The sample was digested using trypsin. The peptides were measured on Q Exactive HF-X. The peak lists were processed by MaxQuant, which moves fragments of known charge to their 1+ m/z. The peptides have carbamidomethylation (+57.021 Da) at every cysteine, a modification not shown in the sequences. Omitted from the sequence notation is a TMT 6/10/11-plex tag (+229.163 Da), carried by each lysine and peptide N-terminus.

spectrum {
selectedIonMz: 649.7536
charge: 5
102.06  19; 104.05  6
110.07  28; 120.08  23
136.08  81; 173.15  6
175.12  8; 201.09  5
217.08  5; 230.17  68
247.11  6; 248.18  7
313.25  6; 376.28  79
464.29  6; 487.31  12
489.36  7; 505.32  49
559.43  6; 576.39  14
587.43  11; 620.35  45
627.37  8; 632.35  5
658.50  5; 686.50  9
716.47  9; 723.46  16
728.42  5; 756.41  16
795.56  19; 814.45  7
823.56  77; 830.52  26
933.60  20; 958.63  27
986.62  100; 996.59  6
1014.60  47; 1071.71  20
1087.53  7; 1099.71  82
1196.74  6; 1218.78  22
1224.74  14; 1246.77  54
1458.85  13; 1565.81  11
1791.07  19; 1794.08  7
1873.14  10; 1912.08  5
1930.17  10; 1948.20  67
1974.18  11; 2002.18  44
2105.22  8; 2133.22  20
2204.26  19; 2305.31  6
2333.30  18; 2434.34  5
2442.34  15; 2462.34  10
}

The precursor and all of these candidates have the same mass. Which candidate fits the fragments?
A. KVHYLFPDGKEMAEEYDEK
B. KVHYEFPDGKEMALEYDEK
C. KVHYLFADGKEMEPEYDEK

KVHYLFPDGKEMAEEYDEK, candidate A.

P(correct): 99%
Peak annotations: 102.06 (E immonium), 104.05 (M immonium), 110.07 (H immonium), 120.08 (F immonium), 136.08 (Y immonium), 201.09 (internal AE), 230.17 (intact tag), 376.28 (y1), 487.31 (y2-H2O), 505.32 (y2), 559.43 (a1), 587.43 (b1), 620.35 (y3), 627.37 (internal PDGK), 658.50 (a2), 686.50 (b2), 756.41 (internal PDGKE), 795.56 (a3), 823.56 (b3), 958.63 (a4), 986.62 (b4), 1071.71 (a5), 1099.71 (b5), 1218.78 (a6), 1246.77 (b6), 1458.85 (b8), 1873.14 (b10), 1974.18 (a11), 2002.18 (b11), 2105.22 (a12), 2133.22 (b12), 2204.26 (b13), 2305.31 (a14), 2333.30 (b14), 2434.34 (a15), 2462.34 (b15)